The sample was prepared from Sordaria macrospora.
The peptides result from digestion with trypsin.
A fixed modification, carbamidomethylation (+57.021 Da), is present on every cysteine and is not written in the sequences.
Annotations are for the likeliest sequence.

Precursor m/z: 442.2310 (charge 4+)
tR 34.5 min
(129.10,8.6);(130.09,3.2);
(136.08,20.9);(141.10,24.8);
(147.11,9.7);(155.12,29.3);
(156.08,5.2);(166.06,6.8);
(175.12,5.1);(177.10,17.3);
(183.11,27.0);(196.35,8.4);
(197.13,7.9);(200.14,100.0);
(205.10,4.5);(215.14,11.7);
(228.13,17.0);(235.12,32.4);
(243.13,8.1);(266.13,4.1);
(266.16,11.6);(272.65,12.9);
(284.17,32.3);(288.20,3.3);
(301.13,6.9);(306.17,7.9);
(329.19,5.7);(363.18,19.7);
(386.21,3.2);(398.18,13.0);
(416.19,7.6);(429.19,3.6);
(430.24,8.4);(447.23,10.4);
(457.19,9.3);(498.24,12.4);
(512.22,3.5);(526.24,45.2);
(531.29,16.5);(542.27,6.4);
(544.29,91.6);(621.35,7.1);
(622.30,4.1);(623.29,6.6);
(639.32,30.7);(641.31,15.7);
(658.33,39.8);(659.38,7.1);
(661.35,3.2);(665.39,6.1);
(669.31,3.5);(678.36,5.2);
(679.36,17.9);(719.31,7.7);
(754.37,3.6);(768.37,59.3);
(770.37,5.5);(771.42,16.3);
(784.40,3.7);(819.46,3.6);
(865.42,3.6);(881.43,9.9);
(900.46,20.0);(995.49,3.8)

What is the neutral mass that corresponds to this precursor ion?
In daltons, 1764.895, from (m/z − 1.00728) × 4.

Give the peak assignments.
y1 = 147.11, y2 = 284.17, y3 = 447.23, y4 = 544.29, y4 2+ = 272.65, y5 = 658.33, y6 = 771.42, y6 2+ = 386.21, y7 = 900.46, b2 = 228.13, b8 = 995.49, b8 2+ = 498.24, y1-H2O = 129.10, y1-NH3 = 130.09, y2-H2O = 266.16, y5-NH3 = 641.31, a2 = 200.14, internal-IE-CO = 215.14, internal-PH = 235.12, internal-IE = 243.13, internal-HQ = 266.13, internal-YH = 301.13, internal-PHQ = 363.18, internal-PYH = 398.18, internal-HQY = 429.19, internal-NPYH = 512.22, internal-PHQY = 526.24, internal-HQYI = 542.27, internal-PHQYI = 639.32, internal-PHQYIE = 768.37, immonium Y = 136.08

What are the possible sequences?
#1 NIPHQYIEINPYHK: 0.99
Likely co-fragmented peptide: GFFTTPGR [z=2] - y1 = 175.12, b2 = 205.10, y3 = 329.19, y4 = 430.24, y5 = 531.29, y6 = 678.36